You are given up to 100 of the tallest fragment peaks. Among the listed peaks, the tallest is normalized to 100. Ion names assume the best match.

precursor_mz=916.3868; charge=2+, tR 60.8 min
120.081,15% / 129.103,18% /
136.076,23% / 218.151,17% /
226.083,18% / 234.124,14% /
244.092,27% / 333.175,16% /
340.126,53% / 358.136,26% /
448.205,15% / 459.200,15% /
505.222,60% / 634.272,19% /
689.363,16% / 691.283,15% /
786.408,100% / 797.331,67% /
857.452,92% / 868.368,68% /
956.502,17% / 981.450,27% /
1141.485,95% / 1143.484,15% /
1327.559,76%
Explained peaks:
  1141.485 y10
  1327.559 b10
  868.368 y8
  797.331 y7
  505.222 y5
  340.126 b3-H2O
  981.450 y9
  244.092 b2
  358.136 b3
  136.076 Y immonium
  634.272 y6
  129.103 y1-H2O
  226.083 b2-H2O
  218.151 y2
  333.175 y3
  448.205 y4
  120.081 F immonium
  691.283 b5
Sequences that fit:
- ENNFWC[Carbamidomethyl]LAYEGDDAK [99%]
Mods: carbamidomethylation on C6
Elemental formula: C80H110N20O28S
Cleavages seen: 11 of 14
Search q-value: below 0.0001
Protein match: HTH iclR-type domain-containing protein (BruAb2_0849, Q577E4)
Protein positions: 132-146
Precursor neutral mass: 1830.759 Da
Stretches of unproven order: E1-N2, F4-W5, A14-K15

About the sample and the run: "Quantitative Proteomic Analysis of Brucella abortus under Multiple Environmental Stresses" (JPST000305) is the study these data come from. Species of origin: Brucella abortus. Sample details: strain: 104-M; material: cells. The proteins were cleaved with trypsin. What were the spectra measured on? Q Exactive.